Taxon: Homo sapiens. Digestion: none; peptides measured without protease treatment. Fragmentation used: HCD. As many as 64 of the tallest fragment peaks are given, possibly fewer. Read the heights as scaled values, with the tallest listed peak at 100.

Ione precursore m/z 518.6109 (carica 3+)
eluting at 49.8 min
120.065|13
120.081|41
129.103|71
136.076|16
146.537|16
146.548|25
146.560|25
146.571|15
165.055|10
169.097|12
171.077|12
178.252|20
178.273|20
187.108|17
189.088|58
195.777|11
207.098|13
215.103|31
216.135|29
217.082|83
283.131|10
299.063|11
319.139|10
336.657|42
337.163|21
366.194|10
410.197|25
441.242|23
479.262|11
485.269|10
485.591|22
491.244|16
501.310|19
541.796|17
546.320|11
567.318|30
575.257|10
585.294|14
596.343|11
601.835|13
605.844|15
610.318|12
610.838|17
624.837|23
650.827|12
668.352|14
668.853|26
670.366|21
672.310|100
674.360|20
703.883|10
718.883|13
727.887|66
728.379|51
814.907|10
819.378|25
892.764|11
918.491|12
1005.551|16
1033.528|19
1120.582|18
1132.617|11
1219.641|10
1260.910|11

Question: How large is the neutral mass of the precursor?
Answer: 1552.811 Da, calculated as (m/z − 1.00728) × 3.

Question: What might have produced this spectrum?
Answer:
#1 VDEKLRDLYSKST, probability 99%

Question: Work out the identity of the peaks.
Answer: {"120.065": "y1", "136.076": "imm. Y", "187.108": "a2", "189.088": "y2-H2O", "207.098": "y2", "215.103": "b2", "485.269": "b8 2+", "485.591": "y12 3+", "541.796": "y9 2+", "567.318": "b5-H2O", "585.294": "y5", "605.844": "y10 2+", "610.318": "b10 2+", "670.366": "y11 2+", "674.360": "b11 2+", "718.883": "y12-H2O 2+", "727.887": "y12 2+", "1132.617": "b9", "1219.641": "b10"}